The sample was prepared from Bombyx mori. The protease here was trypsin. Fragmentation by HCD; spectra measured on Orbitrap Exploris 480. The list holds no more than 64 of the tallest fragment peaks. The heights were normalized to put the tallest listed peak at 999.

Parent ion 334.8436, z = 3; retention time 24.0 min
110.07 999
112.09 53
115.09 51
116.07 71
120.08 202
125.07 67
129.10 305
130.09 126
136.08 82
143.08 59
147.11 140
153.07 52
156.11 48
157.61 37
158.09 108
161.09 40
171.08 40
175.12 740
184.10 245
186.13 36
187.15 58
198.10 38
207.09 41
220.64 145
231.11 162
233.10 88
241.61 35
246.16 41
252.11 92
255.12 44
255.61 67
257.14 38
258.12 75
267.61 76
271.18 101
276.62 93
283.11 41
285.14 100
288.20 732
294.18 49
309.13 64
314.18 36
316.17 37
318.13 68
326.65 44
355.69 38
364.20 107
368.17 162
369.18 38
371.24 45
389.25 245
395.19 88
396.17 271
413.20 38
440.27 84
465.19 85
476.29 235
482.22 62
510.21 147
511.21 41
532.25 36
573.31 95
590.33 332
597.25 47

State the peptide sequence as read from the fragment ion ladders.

Precursor neutral mass is 1001.509 Da (m/z 334.8436, charge state 3+).

The y ions, taken from the C-terminus, build up from water plus a proton (19.018):
y1 175.12: +156.10 = R
y2 288.20: +113.08 = L/I
y3 389.25: +101.05 = T
y4 476.29: +87.04 = S
y5 590.33: +114.04 = N
Difference between MH+ and the last y ion: 412.19 = a stretch that the mass alone does not identify

Partial sequence: [412.19]NSTLR. L = Leu or Ile.

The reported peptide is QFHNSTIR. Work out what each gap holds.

Gap 412.19 -> QFH (412.186)
Its calculated mass is 1001.504 Da, and the precursor gives 1001.509.

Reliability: 99%
Annotated peaks: 175.12 (y1), 288.20 (y2), 389.25 (y3), 476.29 (y4), 590.33 (y5), 364.20 (y6^2), 413.20 (b3), 158.09 (y1-NH3), 271.18 (y2-NH3), 371.24 (y3-H2O), 186.13 (y3-H2O^2), 573.31 (y5-NH3), 355.69 (y6-NH3^2), 258.12 (b2-H2O), 395.19 (b3-H2O), 396.17 (b3-NH3), 198.10 (b3-H2O^2), 510.21 (b4-NH3), 255.12 (b4-H2O^2), 255.61 (b4-NH3^2), 597.25 (b5-NH3), 252.11 (internal HN), 257.14 (internal FH-CO), 285.14 (internal FH), 110.07 (imm. H), 112.09 (imm. R-NH3), 120.08 (imm. F)